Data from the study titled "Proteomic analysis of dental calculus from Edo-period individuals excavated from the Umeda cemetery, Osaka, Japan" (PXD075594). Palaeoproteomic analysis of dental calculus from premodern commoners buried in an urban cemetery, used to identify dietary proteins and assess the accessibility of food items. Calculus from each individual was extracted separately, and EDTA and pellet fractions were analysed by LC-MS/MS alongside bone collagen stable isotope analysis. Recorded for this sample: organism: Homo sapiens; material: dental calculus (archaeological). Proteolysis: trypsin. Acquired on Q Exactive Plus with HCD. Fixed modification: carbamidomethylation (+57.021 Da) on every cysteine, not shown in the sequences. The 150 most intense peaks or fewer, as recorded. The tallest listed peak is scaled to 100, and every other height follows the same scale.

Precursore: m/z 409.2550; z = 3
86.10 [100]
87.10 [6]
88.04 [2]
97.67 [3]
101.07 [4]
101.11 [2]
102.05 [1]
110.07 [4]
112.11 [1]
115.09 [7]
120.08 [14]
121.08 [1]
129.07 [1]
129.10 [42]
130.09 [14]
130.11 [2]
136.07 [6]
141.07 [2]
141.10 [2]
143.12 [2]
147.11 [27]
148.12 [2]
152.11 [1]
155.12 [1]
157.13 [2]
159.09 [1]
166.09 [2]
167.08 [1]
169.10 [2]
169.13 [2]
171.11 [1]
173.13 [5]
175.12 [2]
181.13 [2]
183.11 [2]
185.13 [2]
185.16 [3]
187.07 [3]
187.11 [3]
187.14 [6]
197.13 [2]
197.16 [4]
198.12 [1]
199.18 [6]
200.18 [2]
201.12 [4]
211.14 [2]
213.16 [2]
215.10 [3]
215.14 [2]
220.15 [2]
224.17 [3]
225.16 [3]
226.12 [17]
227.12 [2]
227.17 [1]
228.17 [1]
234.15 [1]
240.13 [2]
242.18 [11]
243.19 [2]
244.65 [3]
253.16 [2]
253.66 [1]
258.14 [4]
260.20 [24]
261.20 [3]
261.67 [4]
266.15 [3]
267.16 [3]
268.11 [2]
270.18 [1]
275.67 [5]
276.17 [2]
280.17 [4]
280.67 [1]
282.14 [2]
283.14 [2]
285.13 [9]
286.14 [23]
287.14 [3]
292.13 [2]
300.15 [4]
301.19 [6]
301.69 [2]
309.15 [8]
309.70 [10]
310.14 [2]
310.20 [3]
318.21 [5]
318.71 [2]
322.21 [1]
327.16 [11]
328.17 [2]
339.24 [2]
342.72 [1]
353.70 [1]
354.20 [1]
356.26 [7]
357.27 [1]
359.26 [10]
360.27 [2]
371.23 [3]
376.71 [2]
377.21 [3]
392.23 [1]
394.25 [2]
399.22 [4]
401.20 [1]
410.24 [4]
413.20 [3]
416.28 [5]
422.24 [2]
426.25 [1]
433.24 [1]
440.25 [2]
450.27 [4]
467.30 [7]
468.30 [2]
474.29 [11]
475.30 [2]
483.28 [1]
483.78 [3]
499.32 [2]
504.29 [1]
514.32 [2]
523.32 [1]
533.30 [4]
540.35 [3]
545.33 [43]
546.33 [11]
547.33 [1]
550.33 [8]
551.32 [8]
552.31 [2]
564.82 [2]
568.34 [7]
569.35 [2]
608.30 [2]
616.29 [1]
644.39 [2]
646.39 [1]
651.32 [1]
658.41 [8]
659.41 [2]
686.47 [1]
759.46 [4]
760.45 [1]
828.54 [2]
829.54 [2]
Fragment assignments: imm(L/I) = 86.10; imm(L/I) iso1 = 87.10; imm(D) = 88.04; imm(Q) = 101.07; a1 = 101.11; y1-H2O = 129.10; y1-NH3 = 130.09; y1-H2O iso1 = 130.11; y1 = 147.11; y1 iso1 = 148.12; int(IA-CO) = 157.13; int(IA) = 185.13; int(VL-CO) = 185.16; int(AD) = 187.07; int(DV-CO) = 187.11; int(TI-CO) = 187.14; int(TI-H2O) = 197.13; int(PQ-CO) = 198.12; int(LP) = 211.14; int(VL) = 213.16; int(DV) = 215.10; int(TI) = 215.14; b2-H2O = 224.17; b2-NH3 = 225.16; int(PQ) = 226.12; int(PQ) iso1 = 227.12; b4++ = 234.15; b2 = 242.18; b2 iso1 = 243.19; y2 = 260.20; y2 iso1 = 261.20; b5-H2O++ = 275.67; b5-H2O++ iso1 = 276.17; int(ADV) = 286.14; int(ADV) iso1 = 287.14; int(IAD) = 300.15; int(PQT-H2O) = 309.15; b3-NH3 = 322.21; int(PQT) = 327.16; int(PQT) iso1 = 328.17; b3 = 339.24; y3 = 359.26; y3 iso1 = 360.27; y7-H2O++ = 371.23; int(IADV) = 399.22; int(TIAD) = 401.20; int(LPQT) = 440.25; b4-NH3 = 450.27; b4 = 467.30; b4 iso1 = 468.30; y4 = 474.29; y4 iso1 = 475.30; b9++ = 483.78; a5 = 540.35; y5 = 545.33; y5 iso1 = 546.33; y5 iso2 = 547.33; b5-H2O = 550.33; b5-NH3 = 551.32; b5 = 568.34; b5 iso1 = 569.35; y6 = 658.41; y6 iso1 = 659.41; y7 = 759.46; y7 iso1 = 760.45
Leading candidate: KLPQTIADVLK (near certain, 99%)
Formula: C56H100N14O16 | Monoisotopic mass: 1224.7442 Da | Intensity explained: 69% | Bond coverage: 9 of 10 | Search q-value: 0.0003 | Observed mass: 1224.743 Da